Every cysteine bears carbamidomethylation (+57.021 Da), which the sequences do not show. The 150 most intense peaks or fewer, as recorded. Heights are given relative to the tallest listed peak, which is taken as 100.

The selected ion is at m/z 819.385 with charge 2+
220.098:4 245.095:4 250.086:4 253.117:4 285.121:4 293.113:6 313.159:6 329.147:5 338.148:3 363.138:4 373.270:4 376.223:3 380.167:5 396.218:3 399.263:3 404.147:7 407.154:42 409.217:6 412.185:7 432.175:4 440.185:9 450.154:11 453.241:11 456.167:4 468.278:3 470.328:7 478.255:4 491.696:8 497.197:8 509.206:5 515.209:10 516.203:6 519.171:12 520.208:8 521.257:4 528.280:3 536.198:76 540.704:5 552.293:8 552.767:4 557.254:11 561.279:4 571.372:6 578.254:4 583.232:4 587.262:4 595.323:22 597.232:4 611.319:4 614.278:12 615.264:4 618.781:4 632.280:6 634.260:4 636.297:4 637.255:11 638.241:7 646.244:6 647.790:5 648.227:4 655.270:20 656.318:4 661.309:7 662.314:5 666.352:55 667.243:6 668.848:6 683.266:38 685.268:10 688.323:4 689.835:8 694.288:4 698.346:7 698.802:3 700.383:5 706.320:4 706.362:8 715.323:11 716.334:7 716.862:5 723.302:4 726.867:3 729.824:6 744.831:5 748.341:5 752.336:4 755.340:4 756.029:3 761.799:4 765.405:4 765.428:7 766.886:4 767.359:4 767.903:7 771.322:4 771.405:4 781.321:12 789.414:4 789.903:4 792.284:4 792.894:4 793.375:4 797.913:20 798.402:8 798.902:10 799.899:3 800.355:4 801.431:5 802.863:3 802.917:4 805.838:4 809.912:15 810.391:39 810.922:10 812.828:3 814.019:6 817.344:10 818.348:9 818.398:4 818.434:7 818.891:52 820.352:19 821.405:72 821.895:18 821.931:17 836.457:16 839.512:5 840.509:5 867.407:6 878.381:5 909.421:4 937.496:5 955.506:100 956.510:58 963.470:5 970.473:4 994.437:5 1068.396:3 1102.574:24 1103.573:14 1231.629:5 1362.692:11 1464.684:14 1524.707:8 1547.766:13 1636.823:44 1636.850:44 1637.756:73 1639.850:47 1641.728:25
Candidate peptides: {"NEYEFPGDDTPIIK": "90%"}
Modified residues: none
Calculated monoisotopic mass: 1636.7621 Da
Bond coverage: 6 of 13
Precursor neutral mass: 1636.755 Da
Specificity: one end was not made by the enzyme
Order taken from the database: N1-Y3, P6-G7, P11-K14
Peak assignments: y4 at 470.328 | y5 at 571.372 | y7 at 801.431 | y9 at 955.506 | y9 2+ at 478.255 | y10 at 1102.574 | y11 at 1231.629 | b3 at 407.154 | b4 at 536.198 | b5 at 683.266 | y9-H2O at 937.496 | b4-NH3 at 519.171 | a5 at 655.270 | prec-H2O 2+ at 810.391 | prec at 1637.756 | internal PGDDTP at 583.232 | y9 isotope at 956.510 | y10 isotope at 1103.573

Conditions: The origin of the sample is Akkermansia muciniphila ATCC BAA-835. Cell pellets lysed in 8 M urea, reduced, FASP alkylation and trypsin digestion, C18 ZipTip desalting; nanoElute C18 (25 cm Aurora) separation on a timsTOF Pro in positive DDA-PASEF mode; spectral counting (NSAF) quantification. The sample: strain: ATCC BAA-835; treatment: monoculture; medium: BHI base medium; material: cell pellet; time: 24 h. The enzyme used for digestion was trypsin. The mass spectrometer used for acquisition was timsTOF Pro.